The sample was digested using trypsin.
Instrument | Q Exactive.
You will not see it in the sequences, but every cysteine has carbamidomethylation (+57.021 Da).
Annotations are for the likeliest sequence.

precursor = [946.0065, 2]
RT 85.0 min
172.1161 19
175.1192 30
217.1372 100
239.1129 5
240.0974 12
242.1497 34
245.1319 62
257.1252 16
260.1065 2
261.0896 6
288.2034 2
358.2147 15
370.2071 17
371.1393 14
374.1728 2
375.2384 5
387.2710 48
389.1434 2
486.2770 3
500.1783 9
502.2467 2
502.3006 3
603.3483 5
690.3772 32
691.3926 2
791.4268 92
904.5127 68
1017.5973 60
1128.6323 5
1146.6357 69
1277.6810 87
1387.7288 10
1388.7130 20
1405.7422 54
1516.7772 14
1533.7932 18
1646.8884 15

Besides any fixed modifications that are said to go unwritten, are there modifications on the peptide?
No, there is none to report.

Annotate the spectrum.
y1+ 175.1192
y2+ 288.2034
y3+ 387.2710
y4+ 502.3006
y5+ 603.3483
y6+ 690.3772
y7+ 791.4268
y8+ 904.5127
y9+ 1017.5973
y10+ 1146.6357
y11+ 1277.6810
y12+ 1405.7422
y13+ 1533.7932
y14+ 1646.8884
b2+ 245.1319
b3+ 358.2147
b4+ 486.2770
y10-H2O+ 1128.6323
y12-H2O+ 1387.7288
y12-NH3+ 1388.7130
y13-NH3+ 1516.7772
a2+ 217.1372
int LQ 242.1497
int QQ 257.1252
int QM 260.1065
int ME 261.0896
int LQQ 370.2071
int MEL 374.1728

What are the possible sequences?
MILQQMELITSTDVIR [99%]

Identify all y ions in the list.
y1, y2, y3, y4, y5, y6, y7, y8, y9, y10, y11, y12, y13 and y14.

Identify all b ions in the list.
b2, b3 and b4.

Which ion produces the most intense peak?
m/z 217.1372 is assigned as a2+, that is, the first 2 residues (MI), charge 1+, minus CO.

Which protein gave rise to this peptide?
Beta-adaptin-like protein B (BETAB-AD, Q9SUS3), residues 263 to 278; it is shared, with other genes numbering 5.